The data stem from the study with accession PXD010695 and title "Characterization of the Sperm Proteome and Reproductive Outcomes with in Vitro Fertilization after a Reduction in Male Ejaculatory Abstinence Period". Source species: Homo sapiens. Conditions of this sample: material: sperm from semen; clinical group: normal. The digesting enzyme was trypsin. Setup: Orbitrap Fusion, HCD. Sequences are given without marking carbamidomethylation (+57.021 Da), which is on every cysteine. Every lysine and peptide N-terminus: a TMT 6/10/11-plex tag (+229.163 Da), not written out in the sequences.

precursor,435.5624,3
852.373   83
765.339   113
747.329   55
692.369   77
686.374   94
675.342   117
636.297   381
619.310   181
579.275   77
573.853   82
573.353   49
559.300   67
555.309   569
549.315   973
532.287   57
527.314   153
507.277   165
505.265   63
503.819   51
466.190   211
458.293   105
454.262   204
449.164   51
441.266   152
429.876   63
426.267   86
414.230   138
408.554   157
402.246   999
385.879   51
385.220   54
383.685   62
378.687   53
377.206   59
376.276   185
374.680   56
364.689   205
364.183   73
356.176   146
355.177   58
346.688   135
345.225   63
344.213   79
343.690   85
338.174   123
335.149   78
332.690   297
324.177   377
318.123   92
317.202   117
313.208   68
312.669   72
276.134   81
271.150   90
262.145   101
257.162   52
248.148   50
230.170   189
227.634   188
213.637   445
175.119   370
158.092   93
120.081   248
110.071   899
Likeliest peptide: M[Oxidation]QNHFGAVR
P(correct): 99%
Mods: oxidation on M1
Formula: C53[13C]4H90N17[15N]O15S
Share of listed intensity explained: 51%
Bond coverage: 7 of 8
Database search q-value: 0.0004
From protein: Nucleoporin p54 (NUP54, Q7Z3B4)
Species: Homo sapiens
Fragment ions: 175.119 -> y1, 345.225 -> y3, 402.246 -> y4, 549.315 -> y5, 686.374 -> y6, 343.690 -> y6++, 377.206 -> b1, 505.265 -> b2, 619.310 -> b3, 378.687 -> b4++, 158.092 -> y1-NH3, 257.162 -> y2-NH3, 385.220 -> y4-NH3, 532.287 -> y5-NH3, 441.266 -> b2-CH4SO, 555.309 -> b3-CH4SO, 692.369 -> b4-CH4SO, 414.230 -> precursor-CH4SO+++, 276.134 -> internal FGA, 110.071 -> imm. H, 120.081 -> imm. F, 230.170 -> whole tag